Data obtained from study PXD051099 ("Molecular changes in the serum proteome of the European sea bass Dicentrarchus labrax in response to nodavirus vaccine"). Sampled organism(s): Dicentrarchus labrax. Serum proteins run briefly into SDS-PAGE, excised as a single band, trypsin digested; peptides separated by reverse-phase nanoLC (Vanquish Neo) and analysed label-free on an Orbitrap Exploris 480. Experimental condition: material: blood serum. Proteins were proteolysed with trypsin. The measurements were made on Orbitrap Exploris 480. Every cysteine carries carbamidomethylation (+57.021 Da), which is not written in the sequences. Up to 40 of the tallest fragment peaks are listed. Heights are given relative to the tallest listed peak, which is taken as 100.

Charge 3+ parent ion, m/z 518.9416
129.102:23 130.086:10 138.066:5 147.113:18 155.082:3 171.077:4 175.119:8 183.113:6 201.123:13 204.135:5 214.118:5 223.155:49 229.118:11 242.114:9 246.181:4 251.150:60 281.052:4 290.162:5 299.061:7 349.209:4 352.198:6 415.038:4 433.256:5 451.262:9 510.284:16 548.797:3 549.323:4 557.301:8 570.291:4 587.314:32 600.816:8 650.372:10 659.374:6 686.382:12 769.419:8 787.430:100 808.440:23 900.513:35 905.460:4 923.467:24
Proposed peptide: ST(-18.01)AISPDNKNDIAVK (less likely, 20%); S(-18.01)TAISPDNKNDIAVK (less likely, 15%)
These differ only in where the modification sits.
Measured neutral mass: 1553.803 Da
Assignments under the best match: y1 (147.113), y2 (246.181), y6 (659.374), y8++ (451.262), y10++ (557.301), y11++ (600.816), b2 (171.077), b3 (242.114), y1-H2O (129.102), y1-NH3 (130.086), a3 (214.118)